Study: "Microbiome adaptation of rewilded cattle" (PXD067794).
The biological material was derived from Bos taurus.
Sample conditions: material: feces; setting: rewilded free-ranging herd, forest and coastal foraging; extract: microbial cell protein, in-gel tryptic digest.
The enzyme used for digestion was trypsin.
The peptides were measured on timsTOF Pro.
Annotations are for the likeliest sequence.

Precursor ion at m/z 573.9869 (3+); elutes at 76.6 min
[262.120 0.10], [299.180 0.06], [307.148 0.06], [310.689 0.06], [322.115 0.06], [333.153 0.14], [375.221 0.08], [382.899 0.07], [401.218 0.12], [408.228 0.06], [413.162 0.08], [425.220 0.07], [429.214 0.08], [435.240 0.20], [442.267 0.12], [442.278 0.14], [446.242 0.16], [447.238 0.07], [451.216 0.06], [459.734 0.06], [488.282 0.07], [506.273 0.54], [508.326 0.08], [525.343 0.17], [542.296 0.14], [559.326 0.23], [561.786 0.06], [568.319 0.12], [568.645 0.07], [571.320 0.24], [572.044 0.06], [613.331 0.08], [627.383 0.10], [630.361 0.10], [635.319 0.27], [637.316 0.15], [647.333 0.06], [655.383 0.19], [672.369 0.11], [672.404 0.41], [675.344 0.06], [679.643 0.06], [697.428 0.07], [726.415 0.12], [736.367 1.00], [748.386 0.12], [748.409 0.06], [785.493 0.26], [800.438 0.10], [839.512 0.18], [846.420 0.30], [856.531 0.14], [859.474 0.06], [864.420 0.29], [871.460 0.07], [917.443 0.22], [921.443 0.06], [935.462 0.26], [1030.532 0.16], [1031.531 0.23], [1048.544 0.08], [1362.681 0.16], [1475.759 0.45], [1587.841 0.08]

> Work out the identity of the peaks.
- 435.240: y3 +LM[+15.9949]R
- 506.273: y4 +A
- 635.319: y5 +E
- 736.367: y6 +T
- 864.420: y7 +Q
- 935.462: y8 +A
- 1048.544: y9 +L
- 525.343: b5
- 672.404: b6 +F
- 785.493: b7 +L
- 856.531: b8 +A
- 442.278: y4-CH4SO
- 571.320: y5-CH4SO
- 672.369: y6-CH4SO
- 846.420: y7-H2O
- 871.460: y8-CH4SO
- 917.443: y8-H2O
- 1030.532: y9-H2O
- 1031.531: y9-NH3
- 1362.681: y12-H2O
- 1475.759: y13-H2O
- 655.383: b6-NH3
- 839.512: b8-NH3
- 568.319: parent-NH3^3
- 262.120: internal NF
- 333.153: internal ANF
- 446.242: internal LANF

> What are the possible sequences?
ILLANFLAQTEALM[+15.9949]R [confident, 99%]

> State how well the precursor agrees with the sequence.
Since the calculated m/z is 573.9869, the error works out to 0.0 ppm.

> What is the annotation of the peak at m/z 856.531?
The identity of the m/z 856.531 peak is b8: the first 8 residues (ILLANFLA), charge 1+.

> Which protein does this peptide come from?
Glucose-6-phosphate isomerase (GPI, Q3ZBD7), residues 424 to 438.